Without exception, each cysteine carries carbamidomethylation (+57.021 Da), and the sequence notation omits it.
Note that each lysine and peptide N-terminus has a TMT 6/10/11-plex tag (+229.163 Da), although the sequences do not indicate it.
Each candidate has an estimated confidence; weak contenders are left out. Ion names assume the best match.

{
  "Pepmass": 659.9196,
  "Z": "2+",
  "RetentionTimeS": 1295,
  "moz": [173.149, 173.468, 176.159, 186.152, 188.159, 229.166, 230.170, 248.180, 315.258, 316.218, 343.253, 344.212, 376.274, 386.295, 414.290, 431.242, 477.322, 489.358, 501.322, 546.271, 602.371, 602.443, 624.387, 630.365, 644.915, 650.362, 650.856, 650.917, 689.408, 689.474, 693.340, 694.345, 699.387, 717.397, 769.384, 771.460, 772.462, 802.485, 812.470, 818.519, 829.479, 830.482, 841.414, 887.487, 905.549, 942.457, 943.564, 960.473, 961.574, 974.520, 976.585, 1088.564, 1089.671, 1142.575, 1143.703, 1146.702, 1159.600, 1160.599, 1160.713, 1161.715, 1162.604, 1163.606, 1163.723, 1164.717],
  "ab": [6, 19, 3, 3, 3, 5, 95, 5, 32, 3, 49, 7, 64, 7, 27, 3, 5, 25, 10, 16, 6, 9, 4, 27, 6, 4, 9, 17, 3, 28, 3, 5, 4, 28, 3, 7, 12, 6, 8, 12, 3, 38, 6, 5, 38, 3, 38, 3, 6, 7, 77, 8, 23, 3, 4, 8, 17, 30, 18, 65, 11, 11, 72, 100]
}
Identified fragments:
intact tag	230.170
y7	976.585
y1	376.274
b1	343.253
y6	905.549
b6	830.482
b7	943.564
a1	315.258
b5	717.397
y4	689.474
b4	630.365
b2	414.290
y2	489.358
precursor-H2O(2+)	650.917
y5	818.519
b3	501.322
y3	602.443
b6-H2O	812.470
a2	386.295
a6	802.485
a4	602.371
b5-H2O	699.387
Sequences that fit:
  IASESLIK, very strong
Modified residues: only the fixed ones
Monoisotopic mass: 1317.8273 Da
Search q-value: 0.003
Source protein: Ribosomal protein (CTHT_0023560, G0S4Z9)
Protein positions: 111-118
Measured neutral mass: 1317.825 Da

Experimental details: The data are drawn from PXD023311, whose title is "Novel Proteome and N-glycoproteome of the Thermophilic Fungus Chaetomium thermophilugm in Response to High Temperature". organism=Thermochaetoides thermophila. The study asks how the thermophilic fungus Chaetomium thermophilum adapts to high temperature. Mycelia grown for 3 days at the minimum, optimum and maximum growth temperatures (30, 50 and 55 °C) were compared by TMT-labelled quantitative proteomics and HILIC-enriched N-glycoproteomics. The proteins had been digested by trypsin. The peptide ions were fragmented by HCD; the mass spectrometer was Q Exactive Plus.